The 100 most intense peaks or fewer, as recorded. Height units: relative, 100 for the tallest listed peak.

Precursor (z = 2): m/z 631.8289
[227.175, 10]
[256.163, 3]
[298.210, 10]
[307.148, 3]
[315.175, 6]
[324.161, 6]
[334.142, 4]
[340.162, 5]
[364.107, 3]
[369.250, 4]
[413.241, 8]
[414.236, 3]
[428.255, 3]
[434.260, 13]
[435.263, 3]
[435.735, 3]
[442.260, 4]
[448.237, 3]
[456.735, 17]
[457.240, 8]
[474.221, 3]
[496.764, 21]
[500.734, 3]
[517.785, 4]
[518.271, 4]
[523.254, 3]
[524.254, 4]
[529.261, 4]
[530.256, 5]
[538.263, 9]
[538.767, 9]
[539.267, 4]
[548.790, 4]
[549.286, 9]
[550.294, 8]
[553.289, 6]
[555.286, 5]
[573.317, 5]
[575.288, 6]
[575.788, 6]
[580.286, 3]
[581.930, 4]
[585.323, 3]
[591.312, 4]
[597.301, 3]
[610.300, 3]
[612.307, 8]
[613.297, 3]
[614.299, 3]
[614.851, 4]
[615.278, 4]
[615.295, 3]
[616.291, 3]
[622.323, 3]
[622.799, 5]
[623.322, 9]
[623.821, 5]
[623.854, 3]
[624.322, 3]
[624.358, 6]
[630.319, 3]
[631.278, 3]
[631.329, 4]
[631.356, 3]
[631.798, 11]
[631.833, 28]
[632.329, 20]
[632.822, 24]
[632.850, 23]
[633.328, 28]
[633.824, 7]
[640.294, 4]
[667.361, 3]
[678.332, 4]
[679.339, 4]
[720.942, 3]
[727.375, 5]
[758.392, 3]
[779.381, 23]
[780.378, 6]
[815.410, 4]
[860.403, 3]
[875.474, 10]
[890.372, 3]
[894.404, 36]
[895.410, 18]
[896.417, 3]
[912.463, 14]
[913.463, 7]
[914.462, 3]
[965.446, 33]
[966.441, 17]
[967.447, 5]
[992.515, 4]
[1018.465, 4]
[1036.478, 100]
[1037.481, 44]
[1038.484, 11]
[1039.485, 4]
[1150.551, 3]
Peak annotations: 434.260 y4; 549.286 y5 +D; 678.332 y6 +E; 779.381 y7 +T; 894.404 y8 +D; 965.446 y9 +A; 1036.478 y10 +A; 575.288 y11(2+) +I; 227.175 b2 +LI; 298.210 b3 +A; 369.250 b4 +A; 585.323 b6 +DT; 474.221 y9-18(2+); 1018.465 y10-18; 623.322 precursor-17(2+); 256.163 internal IAA; 435.263 y4 isotope; 575.788 y11(2+) isotope; 623.821 precursor-17(2+) isotope; 624.322 precursor-17(2+) 2nd isotope; 780.378 y7 isotope; 895.410 y8 isotope; 896.417 y8 2nd isotope; 966.441 y9 isotope; 967.447 y9 2nd isotope; 1037.481 y10 isotope; 1038.484 y10 2nd isotope; 1039.485 y10 3rd isotope
Possible sequences: {"LIAADTEDSSLK": "secure"}
Chemical formula: C53H91N13O22
Calculated mass: 1261.6402 Da
Mass error: +2.4 ppm
Share of listed intensity explained: 46%
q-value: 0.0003
Precursor neutral mass: 1261.643 Da

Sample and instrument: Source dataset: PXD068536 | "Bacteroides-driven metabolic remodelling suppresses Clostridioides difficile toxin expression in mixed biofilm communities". Sampled organism(s): Phocaeicola dorei CL02T00C15. Recorded for this sample: strain: CL02T00C15; medium: SAB+ broth. Digested with trypsin. Instrument of acquisition: timsTOF Pro.